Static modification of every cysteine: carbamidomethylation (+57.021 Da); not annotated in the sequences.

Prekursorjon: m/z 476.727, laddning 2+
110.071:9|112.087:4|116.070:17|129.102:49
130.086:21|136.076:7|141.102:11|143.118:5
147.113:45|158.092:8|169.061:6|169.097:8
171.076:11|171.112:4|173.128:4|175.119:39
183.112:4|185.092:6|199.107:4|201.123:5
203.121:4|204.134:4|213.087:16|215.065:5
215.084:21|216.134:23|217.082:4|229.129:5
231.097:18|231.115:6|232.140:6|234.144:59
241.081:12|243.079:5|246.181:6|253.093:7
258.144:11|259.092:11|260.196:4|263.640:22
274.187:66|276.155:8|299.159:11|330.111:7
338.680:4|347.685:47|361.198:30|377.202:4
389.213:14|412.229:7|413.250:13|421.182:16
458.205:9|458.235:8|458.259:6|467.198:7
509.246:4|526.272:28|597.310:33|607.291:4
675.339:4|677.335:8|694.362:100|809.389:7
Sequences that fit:
* [Acetyl]-TDPAHDVR (confidence 99%)
Mods: acetylation on the N-terminus; Elemental formula: C39H61N13O15; Calculated mass: 951.4410 Da; Intensity explained: 55%; Bonds covered: 7 of 7; Protein match: Collagen alpha-1(VI) chain (COL6A1, P12109)
Peak assignments:
110.071:9 (imm H)|112.087:4 (imm R-NH3)|116.070:17 (a(1))|129.102:49 (unknown)
130.086:21 (unknown)|136.076:7 (unknown)|141.102:11 (int PA-CO)|143.118:5 (unknown)
147.113:45 (unknown)|158.092:8 (y(1)-NH3)|169.061:6 (unknown)|169.097:8 (int PA)
171.076:11 (unknown)|171.112:4 (unknown)|173.128:4 (unknown)|175.119:39 (y(1))
183.112:4 (unknown)|185.092:6 (int DP-CO)|199.107:4 (unknown)|201.123:5 (unknown)
203.121:4 (unknown)|204.134:4 (unknown)|213.087:16 (int DP)|215.065:5 (unknown)
215.084:21 (unknown)|216.134:23 (unknown)|217.082:4 (unknown)|229.129:5 (unknown)
231.097:18 (a(2))|231.115:6 (unknown)|232.140:6 (unknown)|234.144:59 (unknown)
241.081:12 (b(2)-H2O)|243.079:5 (unknown)|246.181:6 (unknown)|253.093:7 (int HD)
258.144:11 (unknown)|259.092:11 (b(2))|260.196:4 (unknown)|263.640:22 (y(4)++)
274.187:66 (y(2))|276.155:8 (unknown)|299.159:11 (y(5)++)|330.111:7 (unknown)
338.680:4 (y(6)-H2O++)|347.685:47 (y(6)++)|361.198:30 (unknown)|377.202:4 (unknown)
389.213:14 (y(3))|412.229:7 (unknown)|413.250:13 (unknown)|421.182:16 (int DPAH)
458.205:9 (unknown)|458.235:8 (unknown)|458.259:6 (unknown)|467.198:7 (unknown)
509.246:4 (y(4)-NH3)|526.272:28 (y(4))|597.310:33 (y(5))|607.291:4 (unknown)
675.339:4 (unknown)|677.335:8 (y(6)-NH3)|694.362:100 (y(6))|809.389:7 (y(7))

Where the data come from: Species sampled: Homo sapiens. Enzymatic digestion was performed using trypsin. These are HCD spectra.